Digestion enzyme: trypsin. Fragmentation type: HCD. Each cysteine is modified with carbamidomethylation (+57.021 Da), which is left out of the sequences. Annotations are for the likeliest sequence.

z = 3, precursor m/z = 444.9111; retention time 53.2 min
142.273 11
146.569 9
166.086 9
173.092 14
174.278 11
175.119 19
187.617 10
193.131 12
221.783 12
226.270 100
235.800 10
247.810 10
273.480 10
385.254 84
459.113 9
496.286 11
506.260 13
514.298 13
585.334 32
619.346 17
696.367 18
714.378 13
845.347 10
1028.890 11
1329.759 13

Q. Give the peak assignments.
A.
y1	175.119
y3	385.254
y3(2+)	193.131
y4	514.298
y5	585.334
y6	714.378
b4	506.260
b5	619.346
y4-H2O	496.286
y6-H2O	696.367

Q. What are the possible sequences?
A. KFETLEAEPLR
Conf.: 99%
Close rivals: none in contention

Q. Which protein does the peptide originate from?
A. Elongation factor Tu, chloroplastic (CHLRE_17g737250v5, A8JCA8, Chlamydomonas reinhardtii), residues 109 to 119.

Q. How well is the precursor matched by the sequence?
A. Computed m/z 444.9101, giving +2.2 ppm error.

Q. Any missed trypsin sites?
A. The enzyme failed to cut after K1, giving a count of 1.